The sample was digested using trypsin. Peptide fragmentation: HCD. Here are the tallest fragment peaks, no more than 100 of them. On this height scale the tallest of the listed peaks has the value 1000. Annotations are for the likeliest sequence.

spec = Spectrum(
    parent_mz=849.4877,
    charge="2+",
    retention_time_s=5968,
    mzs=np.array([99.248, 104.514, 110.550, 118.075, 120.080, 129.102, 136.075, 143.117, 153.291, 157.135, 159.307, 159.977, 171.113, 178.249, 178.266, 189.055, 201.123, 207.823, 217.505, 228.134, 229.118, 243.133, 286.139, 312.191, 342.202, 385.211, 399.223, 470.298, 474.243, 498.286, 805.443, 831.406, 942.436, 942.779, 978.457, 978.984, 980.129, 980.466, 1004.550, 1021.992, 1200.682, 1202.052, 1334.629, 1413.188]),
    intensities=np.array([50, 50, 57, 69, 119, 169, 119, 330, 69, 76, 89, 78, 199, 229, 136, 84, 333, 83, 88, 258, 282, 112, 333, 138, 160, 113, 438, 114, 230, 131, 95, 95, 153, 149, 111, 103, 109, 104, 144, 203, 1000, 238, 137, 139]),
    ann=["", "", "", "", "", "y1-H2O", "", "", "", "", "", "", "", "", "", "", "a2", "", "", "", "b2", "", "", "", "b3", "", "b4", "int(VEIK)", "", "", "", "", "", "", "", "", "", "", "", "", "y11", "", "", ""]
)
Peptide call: DILGVPVTATDVEIKK
Match confidence: 90%
Modifications: none; Elemental formula: C76H132N18O25; Precursor error: -0.1 ppm; Matched intensity: 33%; Cleavages seen: 4 of 15; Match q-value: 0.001; Precursor neutral mass: 1696.961 Da; Specificity: one end was not made by the enzyme